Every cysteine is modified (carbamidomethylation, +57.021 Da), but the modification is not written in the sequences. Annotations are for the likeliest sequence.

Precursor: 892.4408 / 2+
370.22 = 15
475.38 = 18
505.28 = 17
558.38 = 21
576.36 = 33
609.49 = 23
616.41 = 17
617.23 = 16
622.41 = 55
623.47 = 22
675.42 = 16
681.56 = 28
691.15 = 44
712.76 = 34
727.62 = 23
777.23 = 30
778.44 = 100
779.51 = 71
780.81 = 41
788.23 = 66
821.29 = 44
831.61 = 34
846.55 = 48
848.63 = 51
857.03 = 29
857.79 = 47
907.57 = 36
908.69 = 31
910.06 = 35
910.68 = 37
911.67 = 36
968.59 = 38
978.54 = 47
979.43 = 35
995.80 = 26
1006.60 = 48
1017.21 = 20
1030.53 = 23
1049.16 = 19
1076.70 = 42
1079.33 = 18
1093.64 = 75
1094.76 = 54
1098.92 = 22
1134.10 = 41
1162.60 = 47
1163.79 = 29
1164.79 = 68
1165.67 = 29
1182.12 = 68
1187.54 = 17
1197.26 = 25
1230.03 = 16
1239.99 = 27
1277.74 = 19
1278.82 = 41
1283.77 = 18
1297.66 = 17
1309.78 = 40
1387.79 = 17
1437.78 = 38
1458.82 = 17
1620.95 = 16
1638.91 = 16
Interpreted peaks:
475.38 y4
622.41 y5
623.47 y5+i
778.44 y7
907.57 y8
978.54 y9
979.43 y9+i
1006.60 b9
1093.64 y10
1094.76 y10+i
1162.60 b11
1163.79 b11+i
1164.79 y11
1165.67 y11+i
1277.74 y12
1309.78 b12
1437.78 b13
1620.95 b15-17
Suggested sequence: DDLYLADAEGVFQSIK [secure]
Modifications: none | Mass error: -0.3 ppm | Matched intensity: 35% | Bonds covered: 9 of 15 | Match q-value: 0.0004

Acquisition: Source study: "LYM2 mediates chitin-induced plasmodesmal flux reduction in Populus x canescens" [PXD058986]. This sample is of Populus tremula x Populus alba origin. Recorded for this sample: strain: INRA 717-1B4; material: leaf; extract: chitin bead affinity pull-down, SDS-PAGE gel slice in-gel tryptic digest. The proteins had been digested by trypsin. Instrument: LTQ Orbitrap Velos. Expect fragment mass errors of up to 0.5 m/z.